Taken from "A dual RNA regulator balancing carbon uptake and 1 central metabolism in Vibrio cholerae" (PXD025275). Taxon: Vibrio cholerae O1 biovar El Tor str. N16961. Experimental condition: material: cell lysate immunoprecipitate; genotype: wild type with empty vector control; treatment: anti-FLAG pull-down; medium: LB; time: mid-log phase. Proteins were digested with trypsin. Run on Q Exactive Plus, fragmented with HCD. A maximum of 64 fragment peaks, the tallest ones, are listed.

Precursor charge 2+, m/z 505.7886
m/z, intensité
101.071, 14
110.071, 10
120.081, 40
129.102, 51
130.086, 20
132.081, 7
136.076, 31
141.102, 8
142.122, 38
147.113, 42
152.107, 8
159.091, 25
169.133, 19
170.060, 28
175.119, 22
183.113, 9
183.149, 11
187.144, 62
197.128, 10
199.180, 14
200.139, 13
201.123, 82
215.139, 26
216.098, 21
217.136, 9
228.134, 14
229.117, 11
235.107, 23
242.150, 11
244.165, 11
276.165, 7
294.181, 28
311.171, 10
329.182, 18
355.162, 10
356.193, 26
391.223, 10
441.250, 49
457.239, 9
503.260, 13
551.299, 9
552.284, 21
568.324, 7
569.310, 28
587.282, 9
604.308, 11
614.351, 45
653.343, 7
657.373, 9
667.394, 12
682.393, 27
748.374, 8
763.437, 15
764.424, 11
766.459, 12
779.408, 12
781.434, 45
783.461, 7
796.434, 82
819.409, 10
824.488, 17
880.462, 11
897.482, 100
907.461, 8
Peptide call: ITNLQFFK
Probability: 99%
Chemical formula: C49H75N11O12
Matched intensity: 55%
Taxon: Vibrio cholerae
Observed mass: 1009.563 Da
Residues whose order the peaks leave open: none
Ion assignments: 147.113 y1 +K | 294.181 y2 +F | 441.250 y3 +F | 569.310 y4 +Q | 682.393 y5 +L | 796.434 y6 +N | 897.482 y7 +T | 215.139 b2 +IT | 329.182 b3 +N | 129.102 y1-H2O | 130.086 y1-NH3 | 551.299 y4-H2O | 552.284 y4-NH3 | 779.408 y6-NH3 | 880.462 y7-NH3 | 197.128 b2-H2O | 311.171 b3-H2O | 187.144 a2 | 200.139 internal-NL-CO | 216.098 internal-TN | 228.134 internal-NL | 242.150 internal-LQ | 356.193 internal-NLQ | 457.239 internal-TNLQ | 503.260 internal-NLQF | 101.071 immonium Q | 120.081 immonium F